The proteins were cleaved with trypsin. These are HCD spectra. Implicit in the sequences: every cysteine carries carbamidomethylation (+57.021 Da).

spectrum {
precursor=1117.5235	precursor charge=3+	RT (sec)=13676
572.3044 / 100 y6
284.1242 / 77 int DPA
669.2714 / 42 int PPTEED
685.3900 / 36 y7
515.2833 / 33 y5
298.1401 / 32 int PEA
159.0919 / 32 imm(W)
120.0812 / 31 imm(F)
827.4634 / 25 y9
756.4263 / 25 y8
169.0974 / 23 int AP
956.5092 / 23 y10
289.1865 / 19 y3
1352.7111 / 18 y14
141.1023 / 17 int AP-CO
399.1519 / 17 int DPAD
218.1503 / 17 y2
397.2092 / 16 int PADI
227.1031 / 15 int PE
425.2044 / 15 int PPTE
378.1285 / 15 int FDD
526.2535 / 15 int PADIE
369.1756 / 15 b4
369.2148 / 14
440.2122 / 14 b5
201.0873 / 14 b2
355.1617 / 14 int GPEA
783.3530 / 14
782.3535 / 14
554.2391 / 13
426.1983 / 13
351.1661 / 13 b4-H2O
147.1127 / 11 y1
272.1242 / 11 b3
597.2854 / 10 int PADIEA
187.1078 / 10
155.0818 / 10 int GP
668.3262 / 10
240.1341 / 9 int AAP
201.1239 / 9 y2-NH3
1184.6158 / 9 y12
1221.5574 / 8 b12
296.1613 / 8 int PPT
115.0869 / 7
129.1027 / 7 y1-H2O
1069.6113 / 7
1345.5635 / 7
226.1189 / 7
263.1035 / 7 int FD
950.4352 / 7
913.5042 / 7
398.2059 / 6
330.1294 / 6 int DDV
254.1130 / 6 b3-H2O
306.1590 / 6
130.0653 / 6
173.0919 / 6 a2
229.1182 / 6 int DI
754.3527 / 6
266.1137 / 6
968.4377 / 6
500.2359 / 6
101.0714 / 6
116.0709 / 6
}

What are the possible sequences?
EAAPAPPTEEDIWFDDVDPADIEAAIGPEAAK
Confidence in the match: secure, 99%

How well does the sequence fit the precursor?
From the calculated m/z, 1117.5244, an error of -0.8 ppm follows.

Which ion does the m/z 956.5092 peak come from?
m/z 956.5092, ion y10, the last 10 residues (EAAIGPEAAK), charge 1+.

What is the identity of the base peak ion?
You are looking at y6 at m/z 572.3044, which corresponds to the last 6 residues (GPEAAK), charge 1+.

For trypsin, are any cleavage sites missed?
It has none.